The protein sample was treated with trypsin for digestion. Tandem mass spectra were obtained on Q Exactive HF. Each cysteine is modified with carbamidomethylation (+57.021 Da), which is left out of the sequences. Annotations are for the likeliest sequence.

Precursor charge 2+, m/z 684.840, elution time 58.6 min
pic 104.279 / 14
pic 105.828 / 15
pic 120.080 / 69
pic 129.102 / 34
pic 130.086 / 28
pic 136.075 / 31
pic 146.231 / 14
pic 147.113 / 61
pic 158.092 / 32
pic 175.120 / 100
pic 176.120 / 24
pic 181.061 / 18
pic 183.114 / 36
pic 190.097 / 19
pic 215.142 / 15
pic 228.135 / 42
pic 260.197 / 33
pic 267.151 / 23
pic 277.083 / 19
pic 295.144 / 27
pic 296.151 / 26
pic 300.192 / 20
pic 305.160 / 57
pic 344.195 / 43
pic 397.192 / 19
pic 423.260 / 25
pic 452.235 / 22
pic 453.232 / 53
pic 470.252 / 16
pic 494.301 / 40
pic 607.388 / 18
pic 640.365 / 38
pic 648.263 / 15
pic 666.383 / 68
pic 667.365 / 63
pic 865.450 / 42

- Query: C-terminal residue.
  Lysine, K.

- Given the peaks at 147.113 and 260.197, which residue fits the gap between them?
  Between the peaks lies a gap of 113.084, matching leucine or isoleucine (L/I), for which the residue mass is 113.084.

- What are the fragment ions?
  147.113: y1 +K
260.197: y2 +I
423.260: y3 +Y
494.301: y4 +A
607.388: y5 +I
865.450: y7 +EE
228.135: b2 +LN
129.102: y1-H2O
130.086: y1-NH3
136.075: Imm-Y

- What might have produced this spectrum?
  LNM(ox)EEEIAYIK 99%

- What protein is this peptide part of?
  Methionine--tRNA ligase (metG, P67580, Streptococcus pneumoniae), residues 520 to 530.

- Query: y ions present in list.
  y1, y2, y3, y4, y5 and y7.

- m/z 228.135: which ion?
  You are looking at b2 at m/z 228.135, which corresponds to the first 2 residues (LN), charge 1+.

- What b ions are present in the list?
  b2.